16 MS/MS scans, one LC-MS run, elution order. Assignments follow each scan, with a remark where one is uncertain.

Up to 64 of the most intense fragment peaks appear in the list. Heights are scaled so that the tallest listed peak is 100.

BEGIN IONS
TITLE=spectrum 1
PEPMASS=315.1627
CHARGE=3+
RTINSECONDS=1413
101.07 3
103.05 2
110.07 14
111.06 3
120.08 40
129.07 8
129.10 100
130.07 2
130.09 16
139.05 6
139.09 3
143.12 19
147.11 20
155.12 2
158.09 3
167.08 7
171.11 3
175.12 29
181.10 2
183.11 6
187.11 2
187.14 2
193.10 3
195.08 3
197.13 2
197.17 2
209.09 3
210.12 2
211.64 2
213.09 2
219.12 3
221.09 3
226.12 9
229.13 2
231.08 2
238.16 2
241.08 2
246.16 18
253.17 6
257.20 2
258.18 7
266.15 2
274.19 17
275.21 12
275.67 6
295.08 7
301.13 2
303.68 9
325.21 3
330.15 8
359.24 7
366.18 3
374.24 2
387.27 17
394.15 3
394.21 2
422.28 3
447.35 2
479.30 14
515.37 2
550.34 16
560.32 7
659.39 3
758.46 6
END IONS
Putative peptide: M[Oxidation]M[Oxidation]VAGFKK (99%)
Modified residues: oxidation on M1 and oxidation on M2; Chemical formula: C41H70N10O11S2; Bonds covered: 7 of 7; Precursor neutral mass: 942.466 Da
Fragment assignments: {"F immonium": 120.08, "y1-H2O": 129.10, "y1-NH3": 130.09, "y1": 147.11, "y3++": 211.64, "b2-CH4SO": 231.08, "y2-H2O": 257.20, "y2-NH3": 258.18, "y7+++": 266.15, "y2": 275.21, "y5++": 275.67, "b2": 295.08, "y6++": 325.21, "b3-CH4SO": 330.15, "b3": 394.15, "y3": 422.28, "y4": 479.30, "y5": 550.34}

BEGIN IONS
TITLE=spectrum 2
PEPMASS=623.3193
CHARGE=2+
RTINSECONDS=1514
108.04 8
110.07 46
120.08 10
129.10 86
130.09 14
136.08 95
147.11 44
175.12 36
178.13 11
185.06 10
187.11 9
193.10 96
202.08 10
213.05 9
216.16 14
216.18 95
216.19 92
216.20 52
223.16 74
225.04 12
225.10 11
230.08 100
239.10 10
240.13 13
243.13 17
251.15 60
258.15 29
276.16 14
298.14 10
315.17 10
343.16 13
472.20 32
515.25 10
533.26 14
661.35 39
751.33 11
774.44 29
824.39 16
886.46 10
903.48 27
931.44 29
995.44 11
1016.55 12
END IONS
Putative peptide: DNLEIKQEEK (99%)
Modified residues: none; Chemical formula: C52H88N14O21; Bonds covered: 7 of 9; Precursor neutral mass: 1244.624 Da
Fragment assignments: {"y1-H2O": 129.10, "y1-NH3": 130.09, "y1": 147.11, "a2": 202.08, "b2-NH3": 213.05, "b2": 230.08, "y2-H2O": 258.15, "y2": 276.16, "a3": 315.17, "b3": 343.16, "b4": 472.20, "y4-H2O": 515.25, "y4": 533.26, "y5": 661.35, "y6": 774.44, "y7": 903.48}

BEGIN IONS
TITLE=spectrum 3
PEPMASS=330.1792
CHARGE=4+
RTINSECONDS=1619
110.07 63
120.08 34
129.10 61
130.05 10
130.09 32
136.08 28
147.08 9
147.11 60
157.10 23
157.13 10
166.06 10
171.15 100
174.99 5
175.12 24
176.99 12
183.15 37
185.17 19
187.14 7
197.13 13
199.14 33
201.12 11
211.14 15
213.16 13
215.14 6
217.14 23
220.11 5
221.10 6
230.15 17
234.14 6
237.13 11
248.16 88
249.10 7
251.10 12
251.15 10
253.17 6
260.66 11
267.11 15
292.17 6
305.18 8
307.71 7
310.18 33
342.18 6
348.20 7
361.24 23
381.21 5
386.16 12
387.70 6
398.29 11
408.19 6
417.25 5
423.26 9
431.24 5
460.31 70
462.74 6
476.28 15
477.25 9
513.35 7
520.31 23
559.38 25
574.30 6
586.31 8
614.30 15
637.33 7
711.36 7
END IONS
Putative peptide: SPPLHEHPLYK (90%)
Modified residues: none; Chemical formula: C62H92N16O16; Bonds covered: 4 of 10; Precursor neutral mass: 1316.688 Da
Fragment assignments: {"H immonium": 110.07, "y1-H2O": 129.10, "y1-NH3": 130.09, "Y immonium": 136.08, "y2-NH3++": 147.08, "y1": 147.11, "a2": 157.10, "y4++": 260.66, "y2-H2O": 292.17, "y2": 310.18, "int. PLH": 348.20, "y3": 423.26, "int. PLHE": 477.25, "y4": 520.31, "int. PPLHE": 574.30, "int. PLHEH": 614.30, "int. PPLHEH": 711.36}

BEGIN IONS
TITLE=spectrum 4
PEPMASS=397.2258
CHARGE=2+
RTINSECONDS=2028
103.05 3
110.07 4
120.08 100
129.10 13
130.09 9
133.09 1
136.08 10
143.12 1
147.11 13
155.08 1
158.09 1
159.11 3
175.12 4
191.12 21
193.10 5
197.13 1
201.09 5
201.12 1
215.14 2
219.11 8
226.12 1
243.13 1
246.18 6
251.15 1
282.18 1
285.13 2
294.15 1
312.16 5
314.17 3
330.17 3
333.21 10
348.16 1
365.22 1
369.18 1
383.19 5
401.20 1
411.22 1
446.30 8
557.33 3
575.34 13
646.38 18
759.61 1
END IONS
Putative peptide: FAELSVK (99%)
Modified residues: none; Chemical formula: C37H60N8O11; Bonds covered: 6 of 6; Precursor neutral mass: 792.437 Da
Fragment assignments: {"F immonium": 120.08, "y1-H2O": 129.10, "y1-NH3": 130.09, "y1": 147.11, "a2": 191.12, "int. AE": 201.09, "int. LS": 201.12, "y4-NH3++": 215.14, "b2": 219.11, "int. EL": 243.13, "y2": 246.18, "int. ELS-H2O": 312.16, "int. AEL": 314.17, "int. ELS": 330.17, "y3": 333.21, "b3": 348.16, "int. AELS": 401.20, "y4": 446.30, "y5-H2O": 557.33, "y5": 575.34, "y6": 646.38}

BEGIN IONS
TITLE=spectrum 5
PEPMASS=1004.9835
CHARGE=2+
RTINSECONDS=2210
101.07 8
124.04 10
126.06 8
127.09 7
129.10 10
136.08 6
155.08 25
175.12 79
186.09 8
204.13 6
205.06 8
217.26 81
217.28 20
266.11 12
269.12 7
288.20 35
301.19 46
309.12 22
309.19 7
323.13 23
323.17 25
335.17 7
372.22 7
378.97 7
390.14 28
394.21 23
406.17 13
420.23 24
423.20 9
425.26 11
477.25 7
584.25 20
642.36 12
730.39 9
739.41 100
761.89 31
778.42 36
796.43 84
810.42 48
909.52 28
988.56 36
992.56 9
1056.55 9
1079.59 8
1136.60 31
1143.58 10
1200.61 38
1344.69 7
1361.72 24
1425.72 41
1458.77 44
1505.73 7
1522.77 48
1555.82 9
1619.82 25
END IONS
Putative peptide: GM[Oxidation]QGPPPQGSM[Oxidation]LGPPQELR (99%)
Modified residues: oxidation on M2 and oxidation on M11; Chemical formula: C84H137N25O28S2; Bonds covered: 13 of 18; Precursor neutral mass: 2007.952 Da
Fragment assignments: {"Q immonium": 101.07, "int. GP-CO": 127.09, "int. GP": 155.08, "y1": 175.12, "int. QG": 186.09, "b2": 205.06, "b3-CH4SO": 269.12, "y2": 288.20, "int. PPQ": 323.17, "b4": 390.14, "int. PPPQ": 420.23, "b5-CH4SO": 423.20, "int. PPPQG": 477.25, "b6": 584.25, "y5": 642.36, "y6": 739.41, "y14++": 761.89, "y7-H2O": 778.42, "y7": 796.43, "y15++": 810.42, "y8": 909.52, "y9-CH4SO": 992.56, "y9": 1056.55, "y10-CH4SO": 1079.59, "y11-CH4SO": 1136.60, "y10": 1143.58, "y11": 1200.61, "y13-CH4SO": 1361.72, "y13": 1425.72, "y14-CH4SO": 1458.77, "y14": 1522.77, "y15-CH4SO": 1555.82, "y15": 1619.82}

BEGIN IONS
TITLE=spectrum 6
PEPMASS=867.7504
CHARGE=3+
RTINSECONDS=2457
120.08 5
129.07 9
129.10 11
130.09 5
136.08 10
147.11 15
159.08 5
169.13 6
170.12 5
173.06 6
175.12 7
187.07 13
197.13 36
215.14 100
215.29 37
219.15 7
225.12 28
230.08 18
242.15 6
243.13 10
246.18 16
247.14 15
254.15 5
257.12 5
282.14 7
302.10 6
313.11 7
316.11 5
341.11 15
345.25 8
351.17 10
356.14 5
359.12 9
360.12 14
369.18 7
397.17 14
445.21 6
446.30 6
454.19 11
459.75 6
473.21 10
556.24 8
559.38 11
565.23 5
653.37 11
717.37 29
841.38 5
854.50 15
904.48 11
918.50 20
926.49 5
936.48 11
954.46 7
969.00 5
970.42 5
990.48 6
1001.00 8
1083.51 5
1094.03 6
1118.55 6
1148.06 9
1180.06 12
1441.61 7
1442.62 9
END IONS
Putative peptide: EIGDGEEGSGQRPEEIPM[Oxidation]DLTVVK (90%)
Modified residues: oxidation on M18; Chemical formula: C108H177N29O43S; Bonds covered: 11 of 23; Precursor neutral mass: 2600.229 Da
Fragment assignments: {"y1-H2O": 129.10, "y1-NH3": 130.09, "y1": 147.11, "int. GE-CO": 159.08, "int. GD": 173.06, "int. GE": 187.07, "a2": 215.14, "b2-H2O": 225.12, "int. GDG": 230.08, "b2": 243.13, "y2": 246.18, "b3-H2O": 282.14, "int. DGE": 302.10, "int. GEE": 316.11, "y3": 345.25, "int. PEE": 356.14, "int. GDGE": 359.12, "int. PM[Oxidation]D": 360.12, "b4-H2O": 397.17, "y4": 446.30, "b5-H2O": 454.19, "y8++": 459.75, "int. IPM[Oxidation]D": 473.21, "y5": 559.38, "y8-CH4SO": 854.50, "y17-CH4SO++": 904.48, "y8": 918.50, "y17++": 936.48, "y18-CH4SO++": 969.00, "y18++": 1001.00, "y20++": 1094.03, "y22-CH4SO++": 1148.06, "y22++": 1180.06, "b14": 1441.61, "b14 iso1": 1442.62}

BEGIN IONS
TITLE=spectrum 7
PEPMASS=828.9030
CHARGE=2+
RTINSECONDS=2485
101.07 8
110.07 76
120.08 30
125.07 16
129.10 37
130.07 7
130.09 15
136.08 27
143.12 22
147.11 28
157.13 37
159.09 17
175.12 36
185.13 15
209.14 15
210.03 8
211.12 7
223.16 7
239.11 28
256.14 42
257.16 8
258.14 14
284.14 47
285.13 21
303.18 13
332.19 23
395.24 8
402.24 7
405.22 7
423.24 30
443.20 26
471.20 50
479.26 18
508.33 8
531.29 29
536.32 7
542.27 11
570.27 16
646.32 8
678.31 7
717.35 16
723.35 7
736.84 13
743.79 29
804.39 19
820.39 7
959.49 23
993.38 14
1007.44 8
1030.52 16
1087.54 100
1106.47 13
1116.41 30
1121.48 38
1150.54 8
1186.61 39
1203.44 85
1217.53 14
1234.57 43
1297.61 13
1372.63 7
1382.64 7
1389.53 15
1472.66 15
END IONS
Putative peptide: ADFHVGAHVNTFWR (90%)
Modified residues: none; Chemical formula: C77H105N23O19; Bonds covered: 6 of 13; Precursor neutral mass: 1655.791 Da
Fragment assignments: {"H immonium": 110.07, "F immonium": 120.08, "W immonium": 159.09, "y1": 175.12, "a4": 443.20, "b4": 471.20, "a5": 542.27, "b5": 570.27, "y5": 723.35, "precursor-NH3++": 820.39, "y7": 959.49, "y8": 1030.52, "y9": 1087.54, "y10": 1186.61}

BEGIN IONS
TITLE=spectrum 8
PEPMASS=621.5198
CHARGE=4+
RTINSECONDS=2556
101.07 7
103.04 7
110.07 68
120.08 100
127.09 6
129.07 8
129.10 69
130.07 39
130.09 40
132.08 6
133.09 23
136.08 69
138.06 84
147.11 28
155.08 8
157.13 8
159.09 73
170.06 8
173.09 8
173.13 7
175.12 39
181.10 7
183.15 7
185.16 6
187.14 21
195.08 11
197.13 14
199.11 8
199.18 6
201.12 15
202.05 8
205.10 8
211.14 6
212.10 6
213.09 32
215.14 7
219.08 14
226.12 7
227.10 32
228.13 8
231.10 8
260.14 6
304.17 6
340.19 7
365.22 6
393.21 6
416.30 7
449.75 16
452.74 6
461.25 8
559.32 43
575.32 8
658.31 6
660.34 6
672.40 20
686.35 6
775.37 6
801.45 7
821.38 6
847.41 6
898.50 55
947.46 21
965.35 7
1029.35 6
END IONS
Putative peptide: AM[Oxidation]TWSHNDMWM[Oxidation]LTADHGGYVK (50%); or AM[Oxidation]TWSHNDM[Oxidation]WMLTADHGGYVK (40%)
Positional isomers that this scan does not fully resolve.
Precursor neutral mass: 2482.050 Da
Fragment assignments (best match): {"H immonium": 110.07, "y1-H2O": 129.10, "y1-NH3": 130.09, "Y immonium": 136.08, "y1": 147.11, "b2-CH4SO": 155.08, "W immonium": 159.09, "b2": 219.08, "y6": 660.34, "y7": 775.37, "y9": 947.46}

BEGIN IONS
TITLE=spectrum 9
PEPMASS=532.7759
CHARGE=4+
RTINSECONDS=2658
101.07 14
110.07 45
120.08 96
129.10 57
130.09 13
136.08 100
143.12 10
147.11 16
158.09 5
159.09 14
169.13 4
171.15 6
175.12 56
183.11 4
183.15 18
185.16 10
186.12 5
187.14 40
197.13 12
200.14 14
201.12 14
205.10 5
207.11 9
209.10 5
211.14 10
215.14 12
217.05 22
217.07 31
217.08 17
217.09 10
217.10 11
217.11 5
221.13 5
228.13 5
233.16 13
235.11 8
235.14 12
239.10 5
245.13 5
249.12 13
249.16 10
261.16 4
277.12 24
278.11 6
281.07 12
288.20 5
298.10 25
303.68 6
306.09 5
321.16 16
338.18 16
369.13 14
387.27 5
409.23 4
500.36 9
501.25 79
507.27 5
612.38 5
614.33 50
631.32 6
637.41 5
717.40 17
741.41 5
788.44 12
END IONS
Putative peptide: C[Carbamidomethyl]HAWKDKLVYNVLYYR (90%)
Modified residues: carbamidomethylation on C1; Chemical formula: C100H146N26O24S; Bonds covered: 7 of 15; Precursor neutral mass: 2127.074 Da
Fragment assignments: {"H immonium": 110.07, "Y immonium": 136.08, "y1-NH3": 158.09, "W immonium": 159.09, "y1": 175.12, "b4++": 278.11, "b2": 298.10, "y2-NH3": 321.16, "y2": 338.18, "b3": 369.13, "y3": 501.25, "y4": 614.33}

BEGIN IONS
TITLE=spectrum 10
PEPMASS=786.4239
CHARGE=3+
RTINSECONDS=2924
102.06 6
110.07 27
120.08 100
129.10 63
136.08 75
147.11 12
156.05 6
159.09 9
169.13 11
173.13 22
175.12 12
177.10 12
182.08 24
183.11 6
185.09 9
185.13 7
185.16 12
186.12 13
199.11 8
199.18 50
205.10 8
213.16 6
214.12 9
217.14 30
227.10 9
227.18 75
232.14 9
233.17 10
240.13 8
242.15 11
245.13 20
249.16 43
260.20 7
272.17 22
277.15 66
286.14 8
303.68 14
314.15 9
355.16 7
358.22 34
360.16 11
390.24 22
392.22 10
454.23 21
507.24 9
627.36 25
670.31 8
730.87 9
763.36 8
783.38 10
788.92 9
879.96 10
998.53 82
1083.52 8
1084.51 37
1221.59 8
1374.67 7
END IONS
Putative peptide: LLMLQNALTTM[Oxidation]LPHHAGLNPR (90%)
Modified residues: oxidation on M11; Chemical formula: C103H173N31O28S2; Bonds covered: 8 of 20; Precursor neutral mass: 2356.250 Da
Fragment assignments: {"H immonium": 110.07, "y1": 175.12, "a2": 199.18, "b2": 227.18, "int. AGL": 242.15, "y2": 272.17, "int. QNA": 314.15, "b3": 358.22, "y6": 627.36, "y13++": 730.87, "b14-NH3++": 788.92, "y16++": 879.96, "y9": 998.53}

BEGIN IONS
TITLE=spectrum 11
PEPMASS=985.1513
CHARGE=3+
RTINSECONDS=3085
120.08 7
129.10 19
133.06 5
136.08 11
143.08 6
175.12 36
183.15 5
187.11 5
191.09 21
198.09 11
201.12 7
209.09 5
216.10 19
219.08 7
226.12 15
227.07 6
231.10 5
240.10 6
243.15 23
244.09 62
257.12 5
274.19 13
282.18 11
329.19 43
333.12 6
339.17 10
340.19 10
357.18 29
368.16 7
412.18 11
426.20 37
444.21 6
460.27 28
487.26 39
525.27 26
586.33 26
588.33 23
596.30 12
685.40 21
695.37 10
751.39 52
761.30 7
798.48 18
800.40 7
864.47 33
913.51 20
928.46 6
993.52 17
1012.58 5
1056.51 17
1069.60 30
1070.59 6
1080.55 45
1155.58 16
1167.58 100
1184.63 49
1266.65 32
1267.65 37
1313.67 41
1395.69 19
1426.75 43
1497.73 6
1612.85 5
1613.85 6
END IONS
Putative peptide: SMNKPLEQQVSTNTEVSSEIYQWVR (99%)
Modified residues: none; Chemical formula: C127H201N35O44S; Bonds covered: 17 of 24; Precursor neutral mass: 2952.432 Da
Fragment assignments: {"Y immonium": 136.08, "y1": 175.12, "a2": 191.09, "b2": 219.08, "y2": 274.19, "b3": 333.12, "int. PLE": 340.19, "int. NTEV": 444.21, "y3": 460.27, "y4": 588.33, "int. PLEQQ": 596.30, "int. PLEQQV": 695.37, "y5": 751.39, "b7": 800.40, "y6": 864.47, "b8": 928.46, "y7": 993.52, "b9": 1056.51, "y8": 1080.55, "b10": 1155.58, "y9": 1167.58, "y10": 1266.65, "y10 iso1": 1267.65, "y11": 1395.69}

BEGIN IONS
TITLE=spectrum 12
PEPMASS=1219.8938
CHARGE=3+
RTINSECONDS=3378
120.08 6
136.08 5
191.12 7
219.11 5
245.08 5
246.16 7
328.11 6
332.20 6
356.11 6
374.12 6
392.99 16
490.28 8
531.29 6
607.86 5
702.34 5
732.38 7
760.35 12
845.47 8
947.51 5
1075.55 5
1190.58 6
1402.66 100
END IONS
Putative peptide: AFLQAILEHEEQNMEEDEVPDDETLNQMIAR (90%)
Modified residues: none; Chemical formula: C154H241N41O58S2; Bonds covered: 10 of 30; Precursor neutral mass: 3656.660 Da
Fragment assignments: {"F immonium": 120.08, "a2": 191.12, "b2": 219.11, "int. ED": 245.08, "y2": 246.16, "int. PDD": 328.11, "b3": 332.20, "int. EED-H2O": 356.11, "int. EED": 374.12, "y4": 490.28, "b5": 531.29, "y6": 732.38, "y7": 845.47, "y9": 1075.55, "y10": 1190.58, "y12": 1402.66}

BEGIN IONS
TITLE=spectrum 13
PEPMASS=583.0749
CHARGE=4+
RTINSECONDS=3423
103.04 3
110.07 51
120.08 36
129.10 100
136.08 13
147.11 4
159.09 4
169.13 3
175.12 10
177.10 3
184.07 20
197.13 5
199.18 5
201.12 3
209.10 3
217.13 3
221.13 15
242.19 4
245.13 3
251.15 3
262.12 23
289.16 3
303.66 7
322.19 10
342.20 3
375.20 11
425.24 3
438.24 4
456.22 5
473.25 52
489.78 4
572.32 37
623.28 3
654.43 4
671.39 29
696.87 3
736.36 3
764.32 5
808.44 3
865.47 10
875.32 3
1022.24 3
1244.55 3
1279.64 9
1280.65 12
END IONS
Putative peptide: LKFNLLAHLADDLGHVVPNSR (99%)
Modified residues: none; Chemical formula: C105H169N31O29; Bonds covered: 10 of 20; Precursor neutral mass: 2328.270 Da
Fragment assignments: {"H immonium": 110.07, "F immonium": 120.08, "int. VP-CO": 169.13, "y1": 175.12, "int. VP": 197.13, "int. AH": 209.10, "b2": 242.19, "y2-NH3": 245.13, "int. HL": 251.15, "int. FN": 262.12, "int. LAH": 322.19, "int. FNL": 375.20, "y4-NH3": 456.22, "y4": 473.25, "y9++": 489.78, "y5": 572.32, "y6": 671.39, "y13++": 696.87, "y7": 808.44, "y8": 865.47, "y12": 1279.64, "y12 iso1": 1280.65}

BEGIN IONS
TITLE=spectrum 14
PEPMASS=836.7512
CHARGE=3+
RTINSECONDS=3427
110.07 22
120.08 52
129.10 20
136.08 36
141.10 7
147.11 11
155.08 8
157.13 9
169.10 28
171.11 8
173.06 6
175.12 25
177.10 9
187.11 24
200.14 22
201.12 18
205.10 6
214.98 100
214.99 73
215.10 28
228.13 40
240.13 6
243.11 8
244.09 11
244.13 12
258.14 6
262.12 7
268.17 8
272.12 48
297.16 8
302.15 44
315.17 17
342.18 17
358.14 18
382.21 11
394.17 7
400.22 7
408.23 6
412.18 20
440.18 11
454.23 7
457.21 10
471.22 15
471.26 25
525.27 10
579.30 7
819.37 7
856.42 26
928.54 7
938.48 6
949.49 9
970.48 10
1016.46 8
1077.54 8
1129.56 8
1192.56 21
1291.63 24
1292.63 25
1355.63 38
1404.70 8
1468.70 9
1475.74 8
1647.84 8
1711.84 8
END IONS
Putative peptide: VDGANINITAAIYDEIQQEM[Oxidation]KR (90%)
Modified residues: oxidation on M20; Chemical formula: C106H174N30O38S; Bonds covered: 9 of 21; Precursor neutral mass: 2507.232 Da
Fragment assignments: {"Y immonium": 136.08, "y1": 175.12, "a2": 187.11, "b2": 215.10, "int. GAN": 243.11, "int. DGA": 244.09, "a3": 244.13, "b3": 272.12, "int. NIN": 342.18, "int. DGAN": 358.14, "int. NITA": 400.22, "b5-NH3": 440.18, "b5": 457.21, "y4": 579.30, "y14++": 856.42, "y8": 1077.54, "y9": 1192.56, "y10-CH4SO": 1291.63, "y10-CH4SO iso1": 1292.63, "y10": 1355.63, "y12-CH4SO": 1475.74, "y14-CH4SO": 1647.84, "y14": 1711.84}

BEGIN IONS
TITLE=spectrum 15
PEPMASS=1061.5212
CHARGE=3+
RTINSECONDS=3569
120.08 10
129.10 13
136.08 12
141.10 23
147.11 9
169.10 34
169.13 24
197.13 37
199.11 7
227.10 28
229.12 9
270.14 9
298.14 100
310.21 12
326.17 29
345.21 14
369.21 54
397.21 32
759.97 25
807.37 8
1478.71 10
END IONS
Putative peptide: APEVPVISGAFC[Carbamidomethyl]YDVVLDSKLDEWM[Oxidation]PTK (90%)
Modified residues: carbamidomethylation on C12 and oxidation on M25; Chemical formula: C144H220N32O45S2; Bonds covered: 7 of 27; Precursor neutral mass: 3181.542 Da
Fragment assignments: {"F immonium": 120.08, "y1-H2O": 129.10, "Y immonium": 136.08, "a2": 141.10, "y1": 147.11, "b2": 169.10, "int. VP-CO": 169.13, "int. VP": 197.13, "int. PT": 199.11, "int. PE": 227.10, "int. EV": 229.12, "a3": 270.14, "b3": 298.14, "int. PVI": 310.21, "int. PEV": 326.17, "y3": 345.21, "a4": 369.21, "b4": 397.21, "y6": 807.37, "y12": 1478.71}

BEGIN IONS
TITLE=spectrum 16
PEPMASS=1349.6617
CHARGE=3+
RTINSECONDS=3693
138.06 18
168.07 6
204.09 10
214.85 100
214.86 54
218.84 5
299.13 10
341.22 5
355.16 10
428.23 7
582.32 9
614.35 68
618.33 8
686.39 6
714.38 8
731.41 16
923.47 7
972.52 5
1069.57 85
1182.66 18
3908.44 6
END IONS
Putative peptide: YNLNLLPGM[Oxidation]SEDGVEYDDLEPNSLAVIPGMGIPEQLK (60%); or none of these (40%)
Precursor neutral mass: 4045.963 Da
Fragment assignments: {"int. PNS": 299.13, "int. LNL": 341.22, "int. PEQ": 355.16, "int. PNSLAV": 582.32, "y5": 614.35, "b5": 618.33, "b6-NH3": 714.38, "b6": 731.41, "y9": 972.52, "y10": 1069.57, "y11": 1182.66}

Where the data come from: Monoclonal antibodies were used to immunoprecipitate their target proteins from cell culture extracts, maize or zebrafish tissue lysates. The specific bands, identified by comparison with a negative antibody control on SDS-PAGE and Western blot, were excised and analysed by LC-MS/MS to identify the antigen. Sample details: material: SDS-PAGE gel band of immunoprecipitate; treatment: immunoprecipitation with monoclonal antibody; extract: antibody pull-down, in-gel digest. Cleaved with trypsin. Spectra were acquired by HCD fragmentation.